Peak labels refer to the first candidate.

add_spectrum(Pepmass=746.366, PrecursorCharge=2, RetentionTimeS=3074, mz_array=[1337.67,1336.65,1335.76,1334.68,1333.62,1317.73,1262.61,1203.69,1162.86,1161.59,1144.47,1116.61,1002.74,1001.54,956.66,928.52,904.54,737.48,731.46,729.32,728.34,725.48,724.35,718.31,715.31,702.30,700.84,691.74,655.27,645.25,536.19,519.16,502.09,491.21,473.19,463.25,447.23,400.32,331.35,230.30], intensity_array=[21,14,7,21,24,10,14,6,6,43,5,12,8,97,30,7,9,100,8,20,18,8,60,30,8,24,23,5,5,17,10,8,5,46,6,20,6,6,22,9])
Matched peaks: 331.35 is b1+ | 463.25 is a2+ | 473.19 is b2-H2O+ | 491.21 is b2+ | 519.16 is y4-NH3+ | 536.19 is y4+ | 645.25 is b4+ | 728.34 is b5-H2O+ or y6-H2O+ | 737.48 is parent-H2O++ | 904.54 is y8+ | 928.52 is a7+ | 956.66 is b7+ | 1001.54 is y9+ | 1116.61 is b8+ | 1144.47 is y10-NH3+ | 1161.59 is y10+ | 1203.69 is b9+ | 1317.73 is b10+
Best match: [+229.1629]-TC[+57.0215]PGTPIC[+57.0215]SNR - 99%
PTMs: a TMT 6/10/11-plex tag on the N-terminus, carbamidomethylation on C2 and carbamidomethylation on C8
Elemental formula: C57[13C]4H103N18[15N]O20S2
Intensity explained: 58%
Backbone bonds with an ion: 8 of 10
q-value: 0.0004

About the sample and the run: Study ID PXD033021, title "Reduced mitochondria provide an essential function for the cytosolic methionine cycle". The analysed material came from Paratrimastix pyriformis. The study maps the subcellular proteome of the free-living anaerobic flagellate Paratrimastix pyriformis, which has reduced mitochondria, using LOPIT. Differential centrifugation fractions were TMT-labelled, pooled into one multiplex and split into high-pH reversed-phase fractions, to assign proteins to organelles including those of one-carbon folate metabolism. Conditions of this sample: material: cells; tmt channels: differential centrifugation subcellular fractions (LOPIT). Peptides were produced with trypsin as the protease. Setup: Orbitrap Fusion, CID. The fragment scans are low resolution (about ±0.5 m/z).